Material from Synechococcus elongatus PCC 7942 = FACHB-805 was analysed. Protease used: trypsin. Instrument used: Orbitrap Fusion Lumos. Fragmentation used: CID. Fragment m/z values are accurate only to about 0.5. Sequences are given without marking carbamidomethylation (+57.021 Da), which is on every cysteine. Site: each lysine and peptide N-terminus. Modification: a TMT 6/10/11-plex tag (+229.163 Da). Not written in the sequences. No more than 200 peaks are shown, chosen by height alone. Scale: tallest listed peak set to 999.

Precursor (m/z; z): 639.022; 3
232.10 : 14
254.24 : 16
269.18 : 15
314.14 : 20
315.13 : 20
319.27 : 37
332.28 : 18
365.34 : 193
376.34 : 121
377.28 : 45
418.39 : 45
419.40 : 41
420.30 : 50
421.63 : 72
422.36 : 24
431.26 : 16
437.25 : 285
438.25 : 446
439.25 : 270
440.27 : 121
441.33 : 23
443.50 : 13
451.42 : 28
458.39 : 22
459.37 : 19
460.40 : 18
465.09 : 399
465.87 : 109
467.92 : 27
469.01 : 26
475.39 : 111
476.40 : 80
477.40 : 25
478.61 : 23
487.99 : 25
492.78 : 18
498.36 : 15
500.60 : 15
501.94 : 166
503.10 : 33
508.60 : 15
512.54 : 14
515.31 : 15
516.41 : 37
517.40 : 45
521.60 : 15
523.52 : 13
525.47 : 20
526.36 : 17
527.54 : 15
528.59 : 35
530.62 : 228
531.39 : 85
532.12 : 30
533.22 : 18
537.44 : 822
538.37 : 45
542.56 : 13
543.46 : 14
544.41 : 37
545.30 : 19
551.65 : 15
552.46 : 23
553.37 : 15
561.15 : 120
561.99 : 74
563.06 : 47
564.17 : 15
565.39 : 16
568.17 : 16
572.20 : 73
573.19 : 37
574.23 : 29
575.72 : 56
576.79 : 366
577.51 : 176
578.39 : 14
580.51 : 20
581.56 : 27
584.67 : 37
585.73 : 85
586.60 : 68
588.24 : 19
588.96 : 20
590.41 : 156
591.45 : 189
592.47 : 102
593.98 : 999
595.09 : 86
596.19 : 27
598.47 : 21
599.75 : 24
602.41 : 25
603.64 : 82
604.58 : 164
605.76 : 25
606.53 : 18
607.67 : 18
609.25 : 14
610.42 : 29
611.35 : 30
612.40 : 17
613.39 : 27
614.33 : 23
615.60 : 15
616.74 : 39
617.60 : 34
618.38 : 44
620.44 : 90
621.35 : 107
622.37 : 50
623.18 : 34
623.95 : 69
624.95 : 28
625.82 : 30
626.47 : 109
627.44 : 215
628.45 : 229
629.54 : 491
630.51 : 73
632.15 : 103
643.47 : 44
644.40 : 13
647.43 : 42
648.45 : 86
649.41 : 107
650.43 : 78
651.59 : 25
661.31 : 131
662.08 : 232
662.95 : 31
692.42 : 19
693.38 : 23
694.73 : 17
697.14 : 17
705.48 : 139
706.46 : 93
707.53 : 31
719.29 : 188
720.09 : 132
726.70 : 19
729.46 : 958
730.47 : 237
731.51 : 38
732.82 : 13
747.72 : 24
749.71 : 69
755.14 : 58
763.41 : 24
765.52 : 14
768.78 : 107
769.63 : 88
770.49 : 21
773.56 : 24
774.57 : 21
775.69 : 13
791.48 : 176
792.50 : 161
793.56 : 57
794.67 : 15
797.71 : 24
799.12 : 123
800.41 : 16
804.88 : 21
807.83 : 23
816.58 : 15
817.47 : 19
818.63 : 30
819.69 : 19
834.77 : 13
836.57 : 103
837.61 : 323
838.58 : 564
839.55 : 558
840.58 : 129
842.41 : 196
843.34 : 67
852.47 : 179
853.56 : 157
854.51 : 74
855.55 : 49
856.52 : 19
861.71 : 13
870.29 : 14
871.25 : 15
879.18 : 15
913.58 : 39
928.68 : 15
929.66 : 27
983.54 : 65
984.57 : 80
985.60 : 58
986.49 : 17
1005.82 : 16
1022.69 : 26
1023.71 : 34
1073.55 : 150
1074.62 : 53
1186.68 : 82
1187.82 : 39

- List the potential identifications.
  LGTAAPDFALPDVVSGR (firm)

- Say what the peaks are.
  {"593.98": "b10++", "729.46": "y7", "537.44": "b9++", "837.61": "b7-H2O", "730.47": "y7 iso1", "842.41": "y8 or b15++", "365.34": "y7++", "501.94": "b8++", "1073.55": "b9", "799.12": "b14++", "632.15": "y6", "1186.68": "b10", "984.57": "b8-H2O", "985.60": "b8-H2O iso1", "1074.62": "b9 iso1", "517.40": "y5", "418.39": "y4", "643.47": "b5", "1187.82": "b10 iso1", "913.58": "y9", "319.27": "y3", "644.40": "b5 iso1"}

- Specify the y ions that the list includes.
  y3, y4, y5, y6, y7 and y9.

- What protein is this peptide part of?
  Thioredoxin domain-containing protein (Synpcc7942_1730, Q31MF9), residues 12 to 28; the same sequence is also encoded elsewhere (other genes: 1).